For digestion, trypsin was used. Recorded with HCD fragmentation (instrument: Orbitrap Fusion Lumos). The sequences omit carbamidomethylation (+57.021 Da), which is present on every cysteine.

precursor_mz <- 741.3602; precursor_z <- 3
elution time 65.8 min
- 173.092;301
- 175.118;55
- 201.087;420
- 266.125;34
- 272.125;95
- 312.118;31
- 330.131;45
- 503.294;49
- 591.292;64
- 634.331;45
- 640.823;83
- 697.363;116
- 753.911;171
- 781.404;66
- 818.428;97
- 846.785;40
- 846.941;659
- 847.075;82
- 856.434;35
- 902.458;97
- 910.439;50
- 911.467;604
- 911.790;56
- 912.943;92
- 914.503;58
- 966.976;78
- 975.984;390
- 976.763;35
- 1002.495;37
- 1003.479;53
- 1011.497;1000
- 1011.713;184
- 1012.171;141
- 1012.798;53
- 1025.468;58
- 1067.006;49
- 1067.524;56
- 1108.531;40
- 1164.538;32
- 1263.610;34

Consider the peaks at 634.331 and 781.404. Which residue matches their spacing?
With a residue mass of 147.068, phenylalanine (F) matches the gap of 147.073.

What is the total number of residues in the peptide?
19 residues.

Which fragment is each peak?
  173.092 a2+
  175.118 y1+
  201.087 b2+
  272.125 b3+
  312.118 int EAE-H2O
  330.131 int EAE
  591.292 y9++
  634.331 y5+
  640.823 y10++
  697.363 y11++
  753.911 y12++
  781.404 y6+
  818.428 y13++
  846.941 y14++
  902.458 y15-H2O++
  910.439 y7+
  911.467 y15++
  966.976 y16-H2O++
  975.984 y16++
  1002.495 y17-H2O++
  1011.497 y17++
  1025.468 y8+
  1067.006 y18-H2O++
  1067.524 y18-NH3++
  1164.538 y9-NH3+
  1263.610 y10-NH3+

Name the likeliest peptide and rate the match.
AEAEEGELLVRDEFSVLCR - confident, 99%

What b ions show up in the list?
b2 and b3.